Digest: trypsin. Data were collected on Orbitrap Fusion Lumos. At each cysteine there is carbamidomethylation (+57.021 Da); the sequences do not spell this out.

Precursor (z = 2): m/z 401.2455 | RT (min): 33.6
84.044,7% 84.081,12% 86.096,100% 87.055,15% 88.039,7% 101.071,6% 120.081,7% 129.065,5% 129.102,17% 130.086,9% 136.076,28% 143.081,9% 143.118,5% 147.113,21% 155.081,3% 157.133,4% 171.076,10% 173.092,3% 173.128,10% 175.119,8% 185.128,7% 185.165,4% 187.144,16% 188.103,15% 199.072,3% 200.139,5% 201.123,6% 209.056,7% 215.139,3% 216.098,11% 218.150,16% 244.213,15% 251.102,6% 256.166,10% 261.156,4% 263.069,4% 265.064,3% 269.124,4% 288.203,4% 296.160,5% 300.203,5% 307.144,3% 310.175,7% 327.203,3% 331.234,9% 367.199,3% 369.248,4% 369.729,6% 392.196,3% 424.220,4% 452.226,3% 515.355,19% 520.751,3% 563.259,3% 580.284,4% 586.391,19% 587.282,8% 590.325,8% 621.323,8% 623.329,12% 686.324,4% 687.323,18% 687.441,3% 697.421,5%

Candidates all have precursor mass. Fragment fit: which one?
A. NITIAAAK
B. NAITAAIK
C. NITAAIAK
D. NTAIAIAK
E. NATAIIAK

Pick D, NTAIAIAK. Matches among the b and y ions: 3 for A, 3 for B, 4 for C, 7 for D and 5 for E.

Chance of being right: 99%
Assignments: 84.081 imm. K-NH3; 86.096 imm. L/I; 87.055 a1; 129.102 y1-H2O; 130.086 y1-NH3; 147.113 y1; 155.081 int(TA-H2O); 157.133 int(AI-CO); 173.092 int(TA); 185.128 int(AI); 188.103 a2; 199.072 b2-NH3; 200.139 y2-H2O; 201.123 y2-NH3; 216.098 b2; 218.150 y2; 256.166 int(AIA); 269.124 b3-H2O; 331.234 y3; 369.248 int(AIAI); 515.355 y5; 586.391 y6; 687.441 y7